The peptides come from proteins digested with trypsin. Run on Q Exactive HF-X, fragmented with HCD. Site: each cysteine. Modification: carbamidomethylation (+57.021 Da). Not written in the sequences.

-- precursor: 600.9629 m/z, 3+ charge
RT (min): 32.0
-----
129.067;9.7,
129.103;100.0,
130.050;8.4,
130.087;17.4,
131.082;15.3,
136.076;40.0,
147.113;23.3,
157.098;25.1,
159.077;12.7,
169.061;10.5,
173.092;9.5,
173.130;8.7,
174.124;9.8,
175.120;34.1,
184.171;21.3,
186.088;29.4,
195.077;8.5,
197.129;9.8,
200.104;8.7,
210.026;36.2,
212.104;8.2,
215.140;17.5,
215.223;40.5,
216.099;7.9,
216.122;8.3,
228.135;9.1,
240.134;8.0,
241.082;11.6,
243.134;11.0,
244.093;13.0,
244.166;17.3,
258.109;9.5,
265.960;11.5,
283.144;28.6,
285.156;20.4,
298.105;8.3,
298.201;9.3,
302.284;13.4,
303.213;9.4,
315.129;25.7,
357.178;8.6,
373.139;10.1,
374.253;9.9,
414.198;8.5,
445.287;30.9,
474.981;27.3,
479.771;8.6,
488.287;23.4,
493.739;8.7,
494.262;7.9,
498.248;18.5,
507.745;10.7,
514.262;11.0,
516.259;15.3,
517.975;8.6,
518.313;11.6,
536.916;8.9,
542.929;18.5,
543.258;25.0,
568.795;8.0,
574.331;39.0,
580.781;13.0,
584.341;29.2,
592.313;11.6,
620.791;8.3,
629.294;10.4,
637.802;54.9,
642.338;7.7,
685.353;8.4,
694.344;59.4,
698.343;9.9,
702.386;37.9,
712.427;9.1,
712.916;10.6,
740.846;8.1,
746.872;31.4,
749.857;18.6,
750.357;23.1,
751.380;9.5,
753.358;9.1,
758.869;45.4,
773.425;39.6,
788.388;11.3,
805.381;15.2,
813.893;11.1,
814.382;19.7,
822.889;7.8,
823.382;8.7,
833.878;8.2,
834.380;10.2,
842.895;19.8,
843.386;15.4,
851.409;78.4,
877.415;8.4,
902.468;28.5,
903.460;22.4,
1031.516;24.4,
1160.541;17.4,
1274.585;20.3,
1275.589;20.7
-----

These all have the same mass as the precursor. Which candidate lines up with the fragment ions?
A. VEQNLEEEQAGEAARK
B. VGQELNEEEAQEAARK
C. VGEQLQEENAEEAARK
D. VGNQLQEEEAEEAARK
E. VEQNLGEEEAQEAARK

Select B (VGQELNEEEAQEAARK). Matched b and y ions: 8 for A, 21 for B, 12 for C, 9 for D and 14 for E.

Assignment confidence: 0.99
What each peak is: a2 (129.10); y1-NH3 (130.09); y1 (147.11); b2 (157.10); int(GQ) (186.09); int(AQ) (200.10); int(EL-CO) (215.14); int(NE-CO) (216.10); int(LN) (228.14); int(EL) (243.13); int(NE) (244.09); int(QE) (258.11); b3 (285.16); y2 (303.21); int(GQE) (315.13); int(ELN) (357.18); y3 (374.25); b4 (414.20); y4 (445.29); y9-NH3^2+ (507.75); y9^2+ (516.26); y5 (574.33); y10^2+ (580.78); y11-NH3^2+ (629.29); y11^2+ (637.80); y6-NH3 (685.35); y12^2+ (694.34); y6 (702.39); y13-H2O^2+ (749.86); y13-NH3^2+ (750.36); y13^2+ (758.87); y7 (773.43); y14-H2O^2+ (813.89); y14-NH3^2+ (814.38); y14^2+ (822.89); y15-NH3^2+ (842.90); y15^2+ (851.41); y8 (902.47); y9 (1031.52); y10 (1160.54); y11 (1274.59); y11 M+1 (1275.59)